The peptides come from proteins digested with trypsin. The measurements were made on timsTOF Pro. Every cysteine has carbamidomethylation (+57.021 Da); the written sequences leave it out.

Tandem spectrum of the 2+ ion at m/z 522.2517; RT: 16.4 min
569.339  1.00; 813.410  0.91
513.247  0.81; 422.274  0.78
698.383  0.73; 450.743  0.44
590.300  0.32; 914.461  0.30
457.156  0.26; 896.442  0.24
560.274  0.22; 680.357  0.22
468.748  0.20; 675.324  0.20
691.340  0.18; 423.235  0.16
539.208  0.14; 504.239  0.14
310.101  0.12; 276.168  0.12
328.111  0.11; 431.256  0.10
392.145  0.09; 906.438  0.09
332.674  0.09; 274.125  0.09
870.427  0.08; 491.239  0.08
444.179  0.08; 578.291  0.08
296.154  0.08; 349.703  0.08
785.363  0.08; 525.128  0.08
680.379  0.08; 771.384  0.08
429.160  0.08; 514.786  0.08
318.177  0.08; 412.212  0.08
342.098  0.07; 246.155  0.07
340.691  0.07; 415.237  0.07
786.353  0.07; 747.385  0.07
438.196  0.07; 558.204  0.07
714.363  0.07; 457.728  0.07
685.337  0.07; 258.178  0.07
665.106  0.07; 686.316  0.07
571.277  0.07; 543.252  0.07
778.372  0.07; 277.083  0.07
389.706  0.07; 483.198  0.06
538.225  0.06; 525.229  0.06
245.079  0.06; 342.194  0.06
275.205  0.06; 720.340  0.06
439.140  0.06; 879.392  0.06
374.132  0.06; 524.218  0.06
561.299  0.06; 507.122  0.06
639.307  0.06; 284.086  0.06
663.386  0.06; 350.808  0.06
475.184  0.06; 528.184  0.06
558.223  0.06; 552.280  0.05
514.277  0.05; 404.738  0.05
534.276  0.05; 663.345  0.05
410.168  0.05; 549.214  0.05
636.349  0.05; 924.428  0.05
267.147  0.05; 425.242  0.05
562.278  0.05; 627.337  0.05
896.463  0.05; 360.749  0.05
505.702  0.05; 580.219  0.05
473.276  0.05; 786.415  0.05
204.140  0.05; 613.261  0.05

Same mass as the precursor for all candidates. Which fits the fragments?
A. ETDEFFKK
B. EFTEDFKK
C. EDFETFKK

The answer is A.

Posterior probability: 99%
Annotated peaks: 258.178 -> y2-NH3, 275.205 -> y2, 276.168 -> FK internal, 328.111 -> b3-H2O, 340.691 -> y5-H2O++, 349.703 -> y5++, 374.132 -> DEF-H2O internal, 392.145 -> DEF internal, 422.274 -> y3, 423.235 -> FFK internal, 457.156 -> b4-H2O, 457.728 -> y7++, 513.247 -> precursor-H2O++, 539.208 -> DEFF internal, 552.280 -> EFFK internal, 569.339 -> y4, 680.379 -> y5-H2O, 698.383 -> y5, 813.410 -> y6, 879.392 -> b7-H2O, 896.442 -> y7-H2O, 914.461 -> y7